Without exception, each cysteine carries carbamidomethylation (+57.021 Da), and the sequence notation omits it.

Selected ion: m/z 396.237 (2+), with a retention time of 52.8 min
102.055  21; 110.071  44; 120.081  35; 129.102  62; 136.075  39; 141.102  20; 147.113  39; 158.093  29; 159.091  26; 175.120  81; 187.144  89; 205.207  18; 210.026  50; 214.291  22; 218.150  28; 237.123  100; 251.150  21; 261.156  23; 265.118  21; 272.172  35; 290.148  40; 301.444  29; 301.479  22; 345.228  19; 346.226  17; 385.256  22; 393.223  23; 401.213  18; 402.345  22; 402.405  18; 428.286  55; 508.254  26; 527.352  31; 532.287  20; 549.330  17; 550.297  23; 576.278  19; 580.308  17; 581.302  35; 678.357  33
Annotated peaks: 147.113: y1 +K, 218.150: y2 +A, 428.286: y4 +PI, 527.352: y5 +V, 265.118: b2 +TY, 129.102: y1-18, 237.123: a2, 136.075: imm. Y
Candidate peptides:
* TYVPIAK - 0.95
Modified residues: none
Formula: C38H62N8O10
Monoisotopic mass: 790.4589 Da
Bond coverage: 4 of 6
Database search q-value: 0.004
Protein's organism: Sus scrofa

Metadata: This sample is of Sus scrofa domesticus origin. Proteolytic enzyme: trypsin. Note that the data were acquired on Q Exactive HF with HCD fragmentation.